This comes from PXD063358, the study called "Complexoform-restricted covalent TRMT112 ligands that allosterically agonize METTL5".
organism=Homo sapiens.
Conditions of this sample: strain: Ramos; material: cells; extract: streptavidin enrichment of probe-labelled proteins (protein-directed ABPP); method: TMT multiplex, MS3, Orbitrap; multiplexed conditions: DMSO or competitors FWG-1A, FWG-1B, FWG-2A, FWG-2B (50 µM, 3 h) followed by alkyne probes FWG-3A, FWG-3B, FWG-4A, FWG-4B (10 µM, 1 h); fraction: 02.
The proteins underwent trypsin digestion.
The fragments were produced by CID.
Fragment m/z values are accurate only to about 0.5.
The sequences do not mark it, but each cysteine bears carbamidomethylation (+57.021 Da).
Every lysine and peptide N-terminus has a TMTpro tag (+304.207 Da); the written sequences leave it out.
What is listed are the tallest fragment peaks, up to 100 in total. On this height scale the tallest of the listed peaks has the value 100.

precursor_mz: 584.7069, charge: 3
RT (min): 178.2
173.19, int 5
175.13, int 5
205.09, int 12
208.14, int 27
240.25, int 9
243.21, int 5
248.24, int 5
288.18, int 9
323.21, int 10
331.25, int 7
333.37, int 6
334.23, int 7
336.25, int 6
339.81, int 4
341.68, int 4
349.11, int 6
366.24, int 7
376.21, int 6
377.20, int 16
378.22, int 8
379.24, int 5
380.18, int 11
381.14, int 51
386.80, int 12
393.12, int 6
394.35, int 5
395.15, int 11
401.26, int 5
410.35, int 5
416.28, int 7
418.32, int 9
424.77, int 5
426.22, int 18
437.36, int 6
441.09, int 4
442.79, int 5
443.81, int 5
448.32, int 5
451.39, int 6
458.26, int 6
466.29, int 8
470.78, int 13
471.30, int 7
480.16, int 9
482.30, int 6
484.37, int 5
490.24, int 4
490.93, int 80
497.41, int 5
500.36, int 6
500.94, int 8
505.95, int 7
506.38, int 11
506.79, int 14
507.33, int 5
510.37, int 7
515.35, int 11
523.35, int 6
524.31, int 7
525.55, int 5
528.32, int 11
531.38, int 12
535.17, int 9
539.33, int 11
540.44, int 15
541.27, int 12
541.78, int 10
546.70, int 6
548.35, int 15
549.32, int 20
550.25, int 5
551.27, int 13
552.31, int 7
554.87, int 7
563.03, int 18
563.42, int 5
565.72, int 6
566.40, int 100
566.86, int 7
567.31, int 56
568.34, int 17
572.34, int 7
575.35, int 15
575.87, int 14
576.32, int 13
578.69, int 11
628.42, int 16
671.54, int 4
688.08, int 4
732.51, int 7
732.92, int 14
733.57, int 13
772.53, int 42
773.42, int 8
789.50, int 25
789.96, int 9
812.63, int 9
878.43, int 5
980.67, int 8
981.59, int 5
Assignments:
y1	175.13
y2	288.18
y3	401.26
y5	628.42
y7	812.63
y9	980.67
y9^2+	490.93
y10^2+	541.78
b1	418.32
b3	572.34
b4	671.54
b5	772.53
b7^2+	470.78
b8^2+	506.79
b9^2+	563.03
b12^2+	732.92
b13^2+	789.50
y4 or b2	515.35
b5 iso1	773.42
y9 iso1	981.59
Shortlist:
  IPGVTPAAIINLLR [99%]
PTMs: only the fixed ones
Theoretical neutral mass: 1751.0994 Da
Precursor error: -0.3 ppm
Cleavages seen: 10 of 13
Protein match: 5-taurinomethyluridine-[tRNA] synthase subunit MTO1, mitochondrial (MTO1, Q9Y2Z2)
Species: Homo sapiens
Precursor neutral mass: 1751.099 Da
Order taken from the database: P2-G3, P6-A7, I10-N11